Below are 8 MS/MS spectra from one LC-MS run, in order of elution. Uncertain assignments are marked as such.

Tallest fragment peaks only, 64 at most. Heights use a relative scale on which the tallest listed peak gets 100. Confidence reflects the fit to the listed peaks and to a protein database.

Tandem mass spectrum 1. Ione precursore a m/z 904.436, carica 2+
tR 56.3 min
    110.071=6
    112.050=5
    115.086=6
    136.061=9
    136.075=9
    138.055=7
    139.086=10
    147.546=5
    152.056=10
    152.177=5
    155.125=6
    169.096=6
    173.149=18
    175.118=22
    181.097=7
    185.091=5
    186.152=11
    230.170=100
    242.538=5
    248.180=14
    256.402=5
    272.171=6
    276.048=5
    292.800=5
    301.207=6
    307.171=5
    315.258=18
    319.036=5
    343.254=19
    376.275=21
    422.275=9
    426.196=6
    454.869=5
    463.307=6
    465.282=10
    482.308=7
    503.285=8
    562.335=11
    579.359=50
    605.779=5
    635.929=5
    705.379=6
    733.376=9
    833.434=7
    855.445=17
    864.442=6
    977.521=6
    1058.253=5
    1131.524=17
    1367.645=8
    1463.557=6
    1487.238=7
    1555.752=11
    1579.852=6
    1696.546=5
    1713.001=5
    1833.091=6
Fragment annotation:
| m/z | ion |
|---|---|
| 175.12 | y1 |
| 482.31 | y4 |
| 579.36 | y5 |
| 343.25 | b1 |
| 503.29 | b2 |
| 733.38 | b4 |
| 465.28 | y4-NH3 |
| 562.34 | y5-NH3 |
| 977.52 | y9-H3PO4 |
| 1367.65 | y12-H3PO4 |
| 1131.52 | b8-H3PO4 |
| 315.26 | a1 |
| 705.38 | a4 |
| 855.45 | precursor-H3PO4^2 |
| 230.17 | intact tag |
Peptide matches:
1. [TMT6plex]-IC[Carbamidomethyl]TEQSNS[Phospho]PPPIR | 0.85
2. [TMT6plex]-IC[Carbamidomethyl]TEQS[Phospho]NSPPPIR | 0.10

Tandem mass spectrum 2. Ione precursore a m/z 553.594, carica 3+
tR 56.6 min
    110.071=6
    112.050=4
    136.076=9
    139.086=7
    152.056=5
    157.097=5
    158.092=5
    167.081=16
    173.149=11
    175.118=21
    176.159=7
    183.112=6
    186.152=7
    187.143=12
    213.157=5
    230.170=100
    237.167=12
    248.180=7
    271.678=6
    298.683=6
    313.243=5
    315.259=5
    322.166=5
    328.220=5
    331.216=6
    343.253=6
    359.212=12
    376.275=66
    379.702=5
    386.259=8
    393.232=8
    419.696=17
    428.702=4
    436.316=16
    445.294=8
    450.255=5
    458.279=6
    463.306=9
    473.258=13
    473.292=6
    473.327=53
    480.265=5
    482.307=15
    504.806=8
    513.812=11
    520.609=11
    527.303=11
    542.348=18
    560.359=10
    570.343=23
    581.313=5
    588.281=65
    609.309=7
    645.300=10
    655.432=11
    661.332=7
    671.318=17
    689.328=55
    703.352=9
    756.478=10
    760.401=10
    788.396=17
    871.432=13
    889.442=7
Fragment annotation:
| m/z | ion |
|---|---|
| 376.28 | y1 |
| 463.31 | y2 |
| 343.25 | b1 |
| 445.29 | y2-H2O |
| 315.26 | a1 |
| 230.17 | intact tag |
Peptide matches:
1. [TMT6plex]-LS[Phospho]M[Oxidation]INT[Phospho]MSK[TMT6plex] | 0.30
2. [TMT6plex]-LS[Phospho]MINT[Phospho]M[Oxidation]SK[TMT6plex] | 0.10
3. [TMT6plex]-LSM[Oxidation]INT[Phospho]MS[Phospho]K[TMT6plex] | 0.05

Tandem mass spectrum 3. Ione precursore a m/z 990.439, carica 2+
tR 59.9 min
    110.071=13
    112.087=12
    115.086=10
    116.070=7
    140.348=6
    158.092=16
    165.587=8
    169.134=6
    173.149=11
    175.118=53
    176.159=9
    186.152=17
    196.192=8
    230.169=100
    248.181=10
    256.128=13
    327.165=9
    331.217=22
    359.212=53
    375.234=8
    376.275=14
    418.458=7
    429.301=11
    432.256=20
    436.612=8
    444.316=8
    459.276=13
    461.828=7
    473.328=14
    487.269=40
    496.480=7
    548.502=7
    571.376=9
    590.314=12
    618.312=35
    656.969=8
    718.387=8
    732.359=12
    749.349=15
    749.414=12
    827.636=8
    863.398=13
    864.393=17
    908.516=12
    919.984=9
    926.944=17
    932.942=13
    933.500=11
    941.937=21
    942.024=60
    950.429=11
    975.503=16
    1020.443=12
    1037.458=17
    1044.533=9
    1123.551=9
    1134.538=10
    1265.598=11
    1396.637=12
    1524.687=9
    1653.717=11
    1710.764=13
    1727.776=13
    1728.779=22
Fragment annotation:
| m/z | ion |
|---|---|
| 175.12 | y1 |
| 375.23 | y3 |
| 432.26 | y4 |
| 359.21 | b1 |
| 487.27 | b2 |
| 618.31 | b3 |
| 749.35 | b4 |
| 863.40 | b5 |
| 950.43 | b6 |
| 1037.46 | b7 |
| 158.09 | y1-NH3 |
| 732.36 | y8-H3PO4 |
| 331.22 | a1 |
| 459.28 | a2 |
| 590.31 | a3 |
| 112.09 | immonium R-NH3 |
| 230.17 | intact tag |
Peptide matches:
1. [TMT6plex]-EQMMNSSISSGS[Phospho]GSLR | 0.40
2. [TMT6plex]-EQMMNSSIS[Phospho]SGSGSLR | 0.35
3. [TMT6plex]-EQMMNSSISS[Phospho]GSGSLR | 0.20

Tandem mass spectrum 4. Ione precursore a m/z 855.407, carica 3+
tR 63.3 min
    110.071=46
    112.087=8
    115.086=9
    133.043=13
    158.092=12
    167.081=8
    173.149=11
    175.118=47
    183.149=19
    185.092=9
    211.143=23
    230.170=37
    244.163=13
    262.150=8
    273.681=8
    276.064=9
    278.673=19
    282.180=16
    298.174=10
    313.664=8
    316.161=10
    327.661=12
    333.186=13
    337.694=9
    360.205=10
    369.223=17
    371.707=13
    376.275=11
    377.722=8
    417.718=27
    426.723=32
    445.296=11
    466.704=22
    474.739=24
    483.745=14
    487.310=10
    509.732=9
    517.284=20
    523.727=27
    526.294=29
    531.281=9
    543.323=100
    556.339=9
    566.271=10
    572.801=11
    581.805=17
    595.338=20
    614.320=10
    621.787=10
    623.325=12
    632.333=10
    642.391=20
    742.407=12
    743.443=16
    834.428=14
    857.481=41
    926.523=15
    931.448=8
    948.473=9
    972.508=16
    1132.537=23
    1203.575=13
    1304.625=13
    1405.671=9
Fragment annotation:
| m/z | ion |
|---|---|
| 175.12 | y1 |
| 262.15 | y2 |
| 333.19 | y3 |
| 543.32 | y5 |
| 642.39 | y6 |
| 743.44 | y7 |
| 857.48 | y8 |
| 972.51 | y9 |
| 1132.54 | y10 |
| 1203.58 | y11 |
| 1304.63 | y12 |
| 1405.67 | y13 |
| 244.16 | b2^2 |
| 327.66 | b3^2 |
| 466.70 | b5^2 |
| 523.73 | b6^2 |
| 158.09 | y1-NH3 |
| 316.16 | y3-NH3 |
| 526.29 | y5-NH3 |
| 556.34 | b3-H3PO4 |
| 278.67 | b3-H3PO4^2 |
| 360.21 | b4-H3PO4^2 |
| 834.43 | b5-H3PO4 |
| 417.72 | b5-H3PO4^2 |
| 948.47 | b6-H3PO4 |
| 474.74 | b6-H3PO4^2 |
| 531.28 | b7-H3PO4^2 |
| 581.81 | b8-H3PO4^2 |
| 621.79 | b8-H2O^2 |
| 632.33 | b9-H3PO4^2 |
| 183.15 | internal PL-CO |
| 211.14 | internal PL |
| 276.06 | internal C[Carbamidomethyl]D |
| 282.18 | internal PLA |
| 298.17 | internal TVP |
| 112.09 | immonium R-NH3 |
| 133.04 | immonium C(cam) |
| 230.17 | intact tag |
Peptide matches:
1. [TMT6plex]-TRS[Phospho]YDNLTTAC[Carbamidomethyl]DNTVPLASR | 0.95
2. [TMT6plex]-T[Phospho]RSYDNLTTAC[Carbamidomethyl]DNTVPLASR | 0.05

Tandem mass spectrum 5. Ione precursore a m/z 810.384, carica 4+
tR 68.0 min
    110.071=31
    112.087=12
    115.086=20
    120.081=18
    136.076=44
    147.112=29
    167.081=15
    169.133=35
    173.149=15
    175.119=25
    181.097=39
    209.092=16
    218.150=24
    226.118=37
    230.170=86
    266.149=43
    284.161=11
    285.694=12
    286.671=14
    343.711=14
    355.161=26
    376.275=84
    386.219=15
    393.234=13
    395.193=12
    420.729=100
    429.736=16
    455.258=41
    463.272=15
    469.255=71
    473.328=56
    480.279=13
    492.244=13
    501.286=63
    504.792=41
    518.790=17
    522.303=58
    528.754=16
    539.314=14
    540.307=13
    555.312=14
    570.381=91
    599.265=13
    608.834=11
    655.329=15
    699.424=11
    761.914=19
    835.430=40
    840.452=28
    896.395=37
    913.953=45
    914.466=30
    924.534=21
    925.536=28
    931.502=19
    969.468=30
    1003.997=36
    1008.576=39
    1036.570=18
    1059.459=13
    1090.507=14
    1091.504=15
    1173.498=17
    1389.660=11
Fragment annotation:
| m/z | ion |
|---|---|
| 175.12 | y1 |
| 522.30 | y4 |
| 835.43 | y7 |
| 1389.66 | y12 |
| 913.95 | y16^2 |
| 286.67 | b3^2 |
| 386.22 | b6^2 |
| 1004.00 | y18-H3PO4^2 |
| 555.31 | b3-NH3 |
| 840.45 | b7-H3PO4 |
| 420.73 | b7-H3PO4^2 |
| 469.26 | b8-H3PO4^2 |
| 1036.57 | b9-H3PO4 |
| 518.79 | b9-H3PO4^2 |
| 112.09 | immonium R-NH3 |
| 120.08 | immonium F |
| 230.17 | intact tag |
Peptide matches:
1. [TMT6plex]-RGEAAGS[Phospho]PVPT[Phospho]PPRSPAQEEPTDFLSR | 0.85
2. [TMT6plex]-RGEAAGS[Phospho]PVPTPPRS[Phospho]PAQEEPTDFLSR | 0.05

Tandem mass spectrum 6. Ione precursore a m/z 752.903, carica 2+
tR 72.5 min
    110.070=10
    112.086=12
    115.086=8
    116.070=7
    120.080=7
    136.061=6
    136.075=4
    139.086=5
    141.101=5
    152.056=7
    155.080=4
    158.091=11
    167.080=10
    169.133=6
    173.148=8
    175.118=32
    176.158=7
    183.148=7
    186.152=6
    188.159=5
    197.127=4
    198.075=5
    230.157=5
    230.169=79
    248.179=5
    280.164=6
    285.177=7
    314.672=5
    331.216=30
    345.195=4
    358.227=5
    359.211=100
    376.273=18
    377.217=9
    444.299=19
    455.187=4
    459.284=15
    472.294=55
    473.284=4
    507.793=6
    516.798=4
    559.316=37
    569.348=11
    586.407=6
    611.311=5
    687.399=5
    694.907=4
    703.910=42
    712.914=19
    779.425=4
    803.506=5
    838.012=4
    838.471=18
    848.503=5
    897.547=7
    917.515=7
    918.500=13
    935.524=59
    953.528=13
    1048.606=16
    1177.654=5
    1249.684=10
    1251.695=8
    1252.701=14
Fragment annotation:
| m/z | ion |
|---|---|
| 175.12 | y1 |
| 559.32 | y5 |
| 280.16 | y5^2 |
| 359.21 | b1 |
| 472.29 | b2 |
| 569.35 | b3 |
| 158.09 | y1-NH3 |
| 314.67 | y6-H3PO4^2 |
| 838.47 | y8-H3PO4 |
| 935.52 | y9-H3PO4 |
| 1048.61 | y10-H3PO4 |
| 848.50 | b6-H3PO4 |
| 331.22 | a1 |
| 444.30 | a2 |
| 703.91 | precursor-H3PO4^2 |
| 112.09 | immonium R-NH3 |
| 230.17 | intact tag |
Peptide matches:
1. [TMT6plex]-ELPPLS[Phospho]PSLSR | 0.99

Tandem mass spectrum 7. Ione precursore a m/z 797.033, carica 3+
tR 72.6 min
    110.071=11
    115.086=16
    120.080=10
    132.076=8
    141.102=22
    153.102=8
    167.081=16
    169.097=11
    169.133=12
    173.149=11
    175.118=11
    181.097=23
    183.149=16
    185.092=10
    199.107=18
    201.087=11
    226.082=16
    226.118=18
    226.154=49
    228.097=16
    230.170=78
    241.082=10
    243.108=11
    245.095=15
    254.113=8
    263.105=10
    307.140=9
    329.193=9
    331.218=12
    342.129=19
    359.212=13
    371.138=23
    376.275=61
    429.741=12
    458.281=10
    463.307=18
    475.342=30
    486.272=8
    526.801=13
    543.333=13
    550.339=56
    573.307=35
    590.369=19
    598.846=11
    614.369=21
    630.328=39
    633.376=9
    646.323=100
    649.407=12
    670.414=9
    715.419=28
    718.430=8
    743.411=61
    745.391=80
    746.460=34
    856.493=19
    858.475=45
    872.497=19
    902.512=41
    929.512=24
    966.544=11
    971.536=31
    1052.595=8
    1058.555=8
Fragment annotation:
| m/z | ion |
|---|---|
| 376.28 | y1 |
| 670.41 | y3 |
| 971.54 | y6 |
| 486.27 | y6^2 |
| 573.31 | y8^2 |
| 201.09 | b2 |
| 110.07 | immonium H |
| 120.08 | immonium F |
| 230.17 | intact tag |
Peptide matches:
1. [Acetyl]-ASSHSSS[Phospho]PVPQGSSSDVFFK[TMT6plex] | 0.45
2. [Acetyl]-ASSHSS[Phospho]SPVPQGSSSDVFFK[TMT6plex] | 0.20
3. [Acetyl]-ASSHS[Phospho]SSPVPQGSSSDVFFK[TMT6plex] | 0.15
4. [Acetyl]-ASS[Phospho]HSSSPVPQGSSSDVFFK[TMT6plex] | 0.05

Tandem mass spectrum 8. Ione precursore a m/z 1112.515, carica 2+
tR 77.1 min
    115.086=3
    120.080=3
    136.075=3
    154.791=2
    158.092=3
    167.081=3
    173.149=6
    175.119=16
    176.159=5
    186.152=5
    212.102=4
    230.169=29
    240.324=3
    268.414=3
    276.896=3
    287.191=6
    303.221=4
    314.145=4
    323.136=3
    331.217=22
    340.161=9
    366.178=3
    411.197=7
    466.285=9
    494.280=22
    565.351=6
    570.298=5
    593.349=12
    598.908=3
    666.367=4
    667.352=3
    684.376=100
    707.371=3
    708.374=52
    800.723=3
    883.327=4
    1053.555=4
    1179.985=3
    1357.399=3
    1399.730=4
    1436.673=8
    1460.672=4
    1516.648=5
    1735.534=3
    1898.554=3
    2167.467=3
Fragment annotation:
| m/z | ion |
|---|---|
| 175.12 | y1 |
| 684.38 | y6 |
| 1516.65 | y12 |
| 331.22 | b1 |
| 494.28 | b2 |
| 593.35 | b3 |
| 708.37 | b4 |
| 158.09 | y1-NH3 |
| 570.30 | y5-NH3 |
| 667.35 | y6-NH3 |
| 303.22 | a1 |
| 466.29 | a2 |
| 565.35 | a3 |
| 212.10 | internal PN |
| 314.15 | internal NQA |
| 340.16 | internal PNQ |
| 411.20 | internal PNQA |
| 120.08 | immonium F |
| 136.08 | immonium Y |
| 230.17 | intact tag |
Peptide matches:
1. [TMT6plex]-TYVDPFTY[Phospho]EDPNQAVR | 0.85

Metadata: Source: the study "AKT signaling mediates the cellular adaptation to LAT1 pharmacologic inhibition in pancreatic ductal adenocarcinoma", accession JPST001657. The sample was taken from Homo sapiens. The study asks how pancreatic cancer cells adapt to pharmacologic inhibition of the amino acid transporter LAT1. MIA PaCa-2 cells were treated with the LAT1 inhibitor JPH203, and a second experiment combined it with the AKT inhibitor MK-2206. Each experiment is one TMT-multiplexed set: the phosphoproteomics set was enriched by IMAC and run as several fractions, and the combination set was run as two runs. Cleavage enzyme: trypsin. Mass spectrometer used: Q Exactive.